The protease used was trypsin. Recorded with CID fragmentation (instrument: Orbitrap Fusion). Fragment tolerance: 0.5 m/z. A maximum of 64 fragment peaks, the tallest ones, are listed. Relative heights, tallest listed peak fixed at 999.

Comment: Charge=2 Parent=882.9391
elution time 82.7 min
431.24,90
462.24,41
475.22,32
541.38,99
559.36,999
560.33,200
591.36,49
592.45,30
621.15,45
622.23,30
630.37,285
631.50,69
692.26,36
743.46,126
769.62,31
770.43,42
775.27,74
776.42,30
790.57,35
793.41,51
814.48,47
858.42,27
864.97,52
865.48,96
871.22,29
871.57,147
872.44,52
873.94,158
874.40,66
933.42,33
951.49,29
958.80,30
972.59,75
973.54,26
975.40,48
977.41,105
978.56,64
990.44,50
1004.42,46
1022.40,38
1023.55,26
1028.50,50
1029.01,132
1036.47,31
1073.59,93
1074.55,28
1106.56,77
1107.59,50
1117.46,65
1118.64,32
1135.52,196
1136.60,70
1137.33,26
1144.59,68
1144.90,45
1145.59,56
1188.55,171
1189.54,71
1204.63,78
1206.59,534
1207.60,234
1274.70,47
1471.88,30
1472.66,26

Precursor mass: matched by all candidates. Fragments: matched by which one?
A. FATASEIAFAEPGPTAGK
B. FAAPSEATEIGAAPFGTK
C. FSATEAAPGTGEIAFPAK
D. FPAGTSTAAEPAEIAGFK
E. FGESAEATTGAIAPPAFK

Choice E (FGESAEATTGAIAPPAFK). b and y ions that find a matching peak: 0 for A, 5 for B, 4 for C, 3 for D and 17 for E.

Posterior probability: 99%
Fragment ions:
| m/z | ion |
|---|---|
| 559.36 | y5 |
| 1206.59 | b13 |
| 630.37 | y6 |
| 1207.60 | b13 isotope |
| 560.33 | y5 isotope |
| 1135.52 | b12 |
| 1188.55 | b13-H2O |
| 873.94 | p-H2O^2 |
| 871.57 | y9 |
| 743.46 | y7 |
| 541.38 | y5-H2O |
| 1073.59 | y11 |
| 972.59 | y10 |
| 775.27 | b8-H2O |
| 1189.54 | b13-H2O isotope |
| 1136.60 | b12 isotope |
| 631.50 | y6 isotope |
| 1144.59 | y12 |
| 1117.46 | b12-H2O |
| 872.44 | y9 isotope |
| 793.41 | b8 |
| 814.48 | y8 |
| 1004.42 | b11-H2O |
| 621.15 | b6 |
| 462.24 | y4 |
| 1022.40 | b11 |
| 692.26 | b7 |
| 933.42 | b10-H2O |
| 1118.64 | b12-H2O isotope |
| 776.42 | b8-H2O isotope |
| 951.49 | b10 |
| 1074.55 | y11 isotope |
| 973.54 | y10 isotope |
| 1023.55 | b11 isotope |